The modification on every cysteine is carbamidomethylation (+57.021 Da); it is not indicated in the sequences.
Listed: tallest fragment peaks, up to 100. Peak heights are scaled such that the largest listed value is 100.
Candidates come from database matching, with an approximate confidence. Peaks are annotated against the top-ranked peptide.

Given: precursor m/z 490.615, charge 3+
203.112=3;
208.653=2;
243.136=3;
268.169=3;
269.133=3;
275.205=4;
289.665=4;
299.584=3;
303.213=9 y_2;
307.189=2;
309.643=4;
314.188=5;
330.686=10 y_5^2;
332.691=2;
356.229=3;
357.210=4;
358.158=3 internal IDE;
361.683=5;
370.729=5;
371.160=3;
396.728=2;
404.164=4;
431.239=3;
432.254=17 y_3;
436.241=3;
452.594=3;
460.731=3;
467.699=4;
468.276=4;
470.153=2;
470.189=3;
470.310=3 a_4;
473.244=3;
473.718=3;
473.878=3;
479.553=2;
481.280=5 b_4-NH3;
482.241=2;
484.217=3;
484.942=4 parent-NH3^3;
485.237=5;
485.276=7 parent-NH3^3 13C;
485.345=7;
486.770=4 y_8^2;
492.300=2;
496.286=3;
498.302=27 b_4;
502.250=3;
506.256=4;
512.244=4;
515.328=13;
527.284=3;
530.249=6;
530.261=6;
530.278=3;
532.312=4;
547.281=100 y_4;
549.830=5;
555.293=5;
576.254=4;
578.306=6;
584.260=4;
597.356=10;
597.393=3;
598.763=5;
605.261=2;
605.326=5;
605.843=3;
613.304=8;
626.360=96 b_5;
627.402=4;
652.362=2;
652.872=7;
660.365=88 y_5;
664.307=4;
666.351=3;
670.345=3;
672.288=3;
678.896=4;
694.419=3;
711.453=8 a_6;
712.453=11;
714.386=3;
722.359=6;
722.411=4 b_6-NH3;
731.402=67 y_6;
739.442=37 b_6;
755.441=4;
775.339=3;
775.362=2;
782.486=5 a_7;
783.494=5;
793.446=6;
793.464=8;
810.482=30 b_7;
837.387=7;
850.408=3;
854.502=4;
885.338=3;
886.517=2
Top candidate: VRIEQLAIDEKR
Probability correct: 90%
Alternatives: none
Formula: C63H112N20O20 | Calculated monoisotopic mass: 1468.8362 Da | Explained intensity: 61% | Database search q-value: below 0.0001 | Measured neutral mass: 1468.823 Da
Likely also present: KFTEEDGSFHFK, charge 3, m/z 491.23; its peaks: 431.239: y_3 | 506.256: b_4 | 578.306: y_4 | 722.359: y_6 | 837.387: y_7

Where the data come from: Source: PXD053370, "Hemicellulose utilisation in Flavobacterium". In terms of species, the sample is from Flavobacterium sp. F52. Recorded for this sample: strain: DSM2064 (UW101); material: whole cells; medium: minimal A medium with xyloglucan. The peptides result from digestion with trypsin. Instrument | Orbitrap Fusion.